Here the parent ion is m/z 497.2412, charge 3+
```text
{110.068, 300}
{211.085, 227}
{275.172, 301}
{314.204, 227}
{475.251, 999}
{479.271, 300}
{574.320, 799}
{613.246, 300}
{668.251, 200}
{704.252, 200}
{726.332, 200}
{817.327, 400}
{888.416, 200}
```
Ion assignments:
mz,ion
275.172,y(3)
475.251,y(5)
574.320,y(6)
817.327,b(7)
Top candidate: GDSHFIC[Carbamidomethyl]VVAEGAK - highly likely
Mods: carbamidomethylation on C7 | Calculated monoisotopic mass: 1488.7031 Da | Error: -0.9 ppm | Matched intensity: 54% | Measured neutral mass: 1488.702 Da | Order not shown by the fragments: G1-C7, A10-E11, G12-K14

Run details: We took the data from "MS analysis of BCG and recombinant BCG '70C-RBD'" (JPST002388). The sample: organism: Mycobacterium bovis BCG; medium: Sauton medium; extract: SDS-PAGE gel band, in-gel trypsin digest. The digest was prepared with trypsin. The instrument was TripleTOF 5600.